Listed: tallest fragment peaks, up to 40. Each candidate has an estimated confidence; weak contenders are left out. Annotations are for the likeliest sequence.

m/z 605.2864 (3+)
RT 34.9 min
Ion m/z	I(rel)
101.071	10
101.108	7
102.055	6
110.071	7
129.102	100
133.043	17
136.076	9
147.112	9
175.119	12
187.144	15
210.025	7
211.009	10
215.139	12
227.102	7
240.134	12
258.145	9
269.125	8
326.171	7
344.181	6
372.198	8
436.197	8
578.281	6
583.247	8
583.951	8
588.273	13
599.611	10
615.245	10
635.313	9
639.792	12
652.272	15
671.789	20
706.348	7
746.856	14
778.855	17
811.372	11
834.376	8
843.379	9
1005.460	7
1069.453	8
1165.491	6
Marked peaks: 175.119 [y1 +R]; 436.197 [y3 +M(+15.99)N]; 652.272 [y5 +TD]; 1069.453 [y9]; 615.245 [y10++ +C(+57.02)]; 671.789 [y11++ +L]; 778.855 [y13++ +TI]; 843.379 [y14++ +E]; 258.145 [b2 +KE]; 372.198 [y3-CH4SO]; 588.273 [y5-CH4SO]; 1005.460 [y9-CH4SO]; 1165.491 [y10-CH4SO]; 583.247 [y10-CH4SO++]; 639.792 [y11-CH4SO++]; 746.856 [y13-CH4SO++]; 811.372 [y14-CH4SO++]; 834.376 [y14-H2O++]; 240.134 [b2-H2O]; 101.108 [a1]; 583.951 [prec-CH4SO+++]; 599.611 [prec-NH3+++]; 326.171 [int. ETI-H2O]; 344.181 [int. ETI]; 102.055 [Imm-E]; 133.043 [Imm-C(cam)]
Peptide: KETILC(+57.02)SSDKTDM(+15.99)NR
Match confidence: almost certain, 99%
Mods: carbamidomethylation on C6 and oxidation on M13 | Elemental formula: C71H124N22O29S2 | Explained intensity: 55% | Bonds covered: 8 of 14 | Order taken from the database: T3-I4, S7-K10, T11-D12, M13-N14

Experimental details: Species of origin: Homo sapiens. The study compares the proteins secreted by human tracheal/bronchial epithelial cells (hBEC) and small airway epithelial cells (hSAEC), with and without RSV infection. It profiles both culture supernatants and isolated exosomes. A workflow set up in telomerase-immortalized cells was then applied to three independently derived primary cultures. Digestion was done with trypsin. The fragmentation method was HCD.